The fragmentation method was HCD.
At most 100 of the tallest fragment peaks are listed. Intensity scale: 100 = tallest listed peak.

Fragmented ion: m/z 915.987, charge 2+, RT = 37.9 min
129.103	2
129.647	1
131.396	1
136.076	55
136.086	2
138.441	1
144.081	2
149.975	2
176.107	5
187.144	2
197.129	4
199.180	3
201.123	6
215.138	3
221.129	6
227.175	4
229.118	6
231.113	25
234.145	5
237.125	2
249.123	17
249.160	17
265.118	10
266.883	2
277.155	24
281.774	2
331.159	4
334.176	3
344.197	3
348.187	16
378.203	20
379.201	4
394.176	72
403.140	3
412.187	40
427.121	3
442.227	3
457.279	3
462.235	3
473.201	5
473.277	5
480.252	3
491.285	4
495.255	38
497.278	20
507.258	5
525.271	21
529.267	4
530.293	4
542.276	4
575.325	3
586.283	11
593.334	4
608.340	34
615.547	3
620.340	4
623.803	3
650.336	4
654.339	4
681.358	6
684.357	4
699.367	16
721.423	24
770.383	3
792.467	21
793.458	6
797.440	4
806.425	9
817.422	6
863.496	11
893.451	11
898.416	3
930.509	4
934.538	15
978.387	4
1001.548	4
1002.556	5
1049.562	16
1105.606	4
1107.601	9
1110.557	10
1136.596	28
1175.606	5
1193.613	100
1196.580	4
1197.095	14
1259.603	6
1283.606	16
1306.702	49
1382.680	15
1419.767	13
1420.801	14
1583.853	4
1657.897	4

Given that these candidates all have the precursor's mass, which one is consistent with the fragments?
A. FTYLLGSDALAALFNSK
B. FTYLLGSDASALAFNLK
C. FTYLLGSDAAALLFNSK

Answer: C (FTYLLGSDAAALLFNSK).

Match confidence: very strong, 99%
Ions assigned: 234.15 [y2]; 348.19 [y3]; 495.26 [y4]; 608.34 [y5]; 721.42 [y6]; 792.47 [y7]; 863.50 [y8]; 934.54 [y9]; 1049.56 [y10]; 1136.60 [y11]; 1193.61 [y12]; 1306.70 [y13]; 1419.77 [y14]; 249.12 [b2]; 412.19 [b3]; 525.27 [b4]; 1110.56 [b11]; 129.10 [y1-H2O]; 331.16 [y3-NH3]; 1175.61 [y12-H2O]; 231.11 [b2-H2O]; 394.18 [b3-H2O]; 507.26 [b4-H2O]; 620.34 [b5-H2O]; 221.13 [a2]; 497.28 [a4]; 199.18 [internal LL-CO]; 227.18 [internal LL]; 237.13 [internal TY-CO]; 249.16 [internal YL-CO]; 265.12 [internal TY]; 277.16 [internal YL]; 378.20 [internal TYL]; 462.24 [internal LFNS]; 491.29 [internal TYLL]; 136.08 [Imm-Y]